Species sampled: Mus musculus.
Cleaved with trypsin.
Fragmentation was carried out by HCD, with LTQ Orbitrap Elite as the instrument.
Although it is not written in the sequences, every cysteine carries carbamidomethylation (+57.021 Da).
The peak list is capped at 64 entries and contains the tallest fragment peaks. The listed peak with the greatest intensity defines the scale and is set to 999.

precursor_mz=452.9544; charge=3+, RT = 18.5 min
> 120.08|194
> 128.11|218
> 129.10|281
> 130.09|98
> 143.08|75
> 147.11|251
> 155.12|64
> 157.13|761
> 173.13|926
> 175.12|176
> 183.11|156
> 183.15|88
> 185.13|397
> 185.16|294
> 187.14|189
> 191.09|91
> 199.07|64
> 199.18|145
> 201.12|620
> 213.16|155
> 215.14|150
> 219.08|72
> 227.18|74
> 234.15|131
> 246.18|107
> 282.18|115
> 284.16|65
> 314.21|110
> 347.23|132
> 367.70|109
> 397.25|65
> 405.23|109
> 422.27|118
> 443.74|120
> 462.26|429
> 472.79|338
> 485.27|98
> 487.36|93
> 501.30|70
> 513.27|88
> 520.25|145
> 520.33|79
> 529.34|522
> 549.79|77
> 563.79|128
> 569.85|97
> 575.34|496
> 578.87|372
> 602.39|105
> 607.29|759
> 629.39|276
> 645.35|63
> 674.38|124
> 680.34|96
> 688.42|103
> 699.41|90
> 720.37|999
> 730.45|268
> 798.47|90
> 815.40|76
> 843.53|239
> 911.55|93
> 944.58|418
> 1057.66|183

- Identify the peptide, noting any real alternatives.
  VTVLTLQDKIVK (99%)

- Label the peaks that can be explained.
  147.11 [y1], 246.18 [y2], 487.36 [y4], 602.39 [y5], 730.45 [y6], 843.53 [y7], 422.27 [y7(2+)], 944.58 [y8], 472.79 [y8(2+)], 1057.66 [y9], 529.34 [y9(2+)], 578.87 [y10(2+)], 629.39 [y11(2+)], 201.12 [b2], 129.10 [y1-H2O], 130.09 [y1-NH3], 520.33 [y9-H2O(2+)], 183.11 [b2-H2O], 282.18 [b3-H2O], 173.13 [a2], 314.21 [internal TVL], 485.27 [internal LQDK]

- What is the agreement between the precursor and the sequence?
  Calculation gives m/z 452.9535, hence an error of +1.9 ppm.

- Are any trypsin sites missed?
  missed=1; after K9.

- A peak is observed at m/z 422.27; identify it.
  m/z 422.27 corresponds to y7(2+), i.e. the last 7 residues (LQDKIVK), charge 2+.

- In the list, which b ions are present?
  b2.